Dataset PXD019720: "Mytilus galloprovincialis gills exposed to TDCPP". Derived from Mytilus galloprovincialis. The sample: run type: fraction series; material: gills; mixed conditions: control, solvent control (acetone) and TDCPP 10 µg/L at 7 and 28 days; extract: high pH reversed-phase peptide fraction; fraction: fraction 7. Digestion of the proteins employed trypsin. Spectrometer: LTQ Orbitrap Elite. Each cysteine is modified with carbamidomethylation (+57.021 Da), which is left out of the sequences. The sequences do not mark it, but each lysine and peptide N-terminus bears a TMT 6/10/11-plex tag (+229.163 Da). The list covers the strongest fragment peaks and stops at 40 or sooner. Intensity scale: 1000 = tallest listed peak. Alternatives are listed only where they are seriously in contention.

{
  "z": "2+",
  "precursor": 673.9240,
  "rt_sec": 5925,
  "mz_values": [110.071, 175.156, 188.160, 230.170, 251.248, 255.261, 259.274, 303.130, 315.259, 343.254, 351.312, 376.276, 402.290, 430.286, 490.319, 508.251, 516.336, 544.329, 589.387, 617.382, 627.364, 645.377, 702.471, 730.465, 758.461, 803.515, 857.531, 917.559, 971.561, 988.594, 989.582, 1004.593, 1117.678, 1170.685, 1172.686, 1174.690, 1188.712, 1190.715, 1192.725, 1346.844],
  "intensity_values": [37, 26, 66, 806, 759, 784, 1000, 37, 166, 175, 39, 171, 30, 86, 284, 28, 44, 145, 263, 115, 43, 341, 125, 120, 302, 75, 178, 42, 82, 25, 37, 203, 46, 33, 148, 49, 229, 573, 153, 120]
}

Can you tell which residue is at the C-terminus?
Lysine (K).

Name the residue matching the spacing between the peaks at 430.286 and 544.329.
Spacing 114.043 -> asparagine (N), residue mass 114.043.

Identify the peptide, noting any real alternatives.
1. LSNTIVNK (prob. 0.99)

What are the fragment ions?
whole tag = 230.170, internal SNT = 303.130, a1 = 315.259, b1 = 343.254, y1 = 376.276, a2 = 402.290, b2 = 430.286, y2 = 490.319, a3 = 516.336, b3 = 544.329, y3 = 589.387, a4 = 617.382, b4-H2O = 627.364, b4 = 645.377, y4 = 702.471, a5 = 730.465, b5 = 758.461, y5 = 803.515, b6 = 857.531, y6 = 917.559, y7 = 1004.593, parent = 1346.844